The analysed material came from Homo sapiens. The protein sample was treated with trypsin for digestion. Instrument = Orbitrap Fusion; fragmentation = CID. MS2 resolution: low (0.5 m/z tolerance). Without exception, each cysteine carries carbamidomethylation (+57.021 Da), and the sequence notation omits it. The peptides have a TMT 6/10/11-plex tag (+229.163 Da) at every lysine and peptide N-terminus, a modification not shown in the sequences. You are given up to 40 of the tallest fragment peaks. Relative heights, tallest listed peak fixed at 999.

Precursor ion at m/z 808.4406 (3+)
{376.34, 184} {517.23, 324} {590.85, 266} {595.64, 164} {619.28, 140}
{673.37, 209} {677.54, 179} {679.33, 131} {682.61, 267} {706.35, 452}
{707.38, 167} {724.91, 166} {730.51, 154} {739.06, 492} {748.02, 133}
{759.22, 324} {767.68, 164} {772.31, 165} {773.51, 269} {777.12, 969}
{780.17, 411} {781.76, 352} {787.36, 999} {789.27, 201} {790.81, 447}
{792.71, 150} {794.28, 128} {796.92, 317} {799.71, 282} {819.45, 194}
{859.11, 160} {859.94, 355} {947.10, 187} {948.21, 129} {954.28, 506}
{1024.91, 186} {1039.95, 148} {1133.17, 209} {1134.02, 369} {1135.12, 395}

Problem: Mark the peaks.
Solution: 376.34: y1; 517.23: b3; 619.28: y3; 673.37: b9-H2O(2+); 682.61: b9(2+); 706.35: y4; 707.38: y4 13C; 739.06: b10(2+); 819.45: y5; 859.94: b12(2+); 954.28: y13(2+); 1024.91: b15(2+); 1039.95: y15(2+)

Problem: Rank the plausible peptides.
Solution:
  DGDKSPMSSLQISNEK 99%

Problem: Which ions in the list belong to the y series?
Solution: y1, y3, y4, y5, y13 and y15.

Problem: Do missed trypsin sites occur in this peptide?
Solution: Cleavage was missed after K4, for a total of 1.

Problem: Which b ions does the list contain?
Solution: b3, b9, b10, b12 and b15.